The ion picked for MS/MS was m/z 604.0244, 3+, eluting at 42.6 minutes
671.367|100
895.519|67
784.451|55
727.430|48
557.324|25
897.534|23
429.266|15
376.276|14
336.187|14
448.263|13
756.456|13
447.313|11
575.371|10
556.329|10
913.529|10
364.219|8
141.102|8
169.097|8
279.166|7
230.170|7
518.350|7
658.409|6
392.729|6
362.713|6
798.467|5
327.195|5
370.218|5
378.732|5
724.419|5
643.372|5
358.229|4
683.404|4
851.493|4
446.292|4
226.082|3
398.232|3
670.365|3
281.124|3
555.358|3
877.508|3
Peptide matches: {"(+229.16)-GAAQNIIPAST(-18.01)GAAK(+229.16)": 0.65, "(+229.16)-GAAQNIIPAS(-18.01)TGAAK(+229.16)": 0.25}
The fragments leave the site open.
Measured neutral mass: 1809.051 Da
Identified fragments (best match): 141.10 internal PA-28, 169.10 internal PA, 230.17 tag ion, 358.23 b2, 364.22 y6-18(2+), 376.28 y1, 429.27 b3, 447.31 y2, 448.26 y8-18(2+), 518.35 y3, 557.32 b4, 575.37 y4, 643.37 a5, 658.41 y5, 671.37 b5, 727.43 y6-18, 756.46 a6, 784.45 b6, 798.47 y7-18, 895.52 y8-18, 897.53 b7, 913.53 y8

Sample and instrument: The sample material stems from Mus musculus. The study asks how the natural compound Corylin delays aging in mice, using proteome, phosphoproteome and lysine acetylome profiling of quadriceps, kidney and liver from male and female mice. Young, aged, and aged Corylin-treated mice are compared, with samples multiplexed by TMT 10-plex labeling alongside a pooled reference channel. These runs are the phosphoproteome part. Conditions of this sample: strain: C57BL/6J; material: quadriceps muscle; extract: TiO2 phosphopeptide enrichment (acetyl-lysine flow-through); sex: female; mixed groups: young, aged, aged + Corylin, pooled reference. Protease for the digest: trypsin. Analysis was carried out on Orbitrap Fusion Lumos.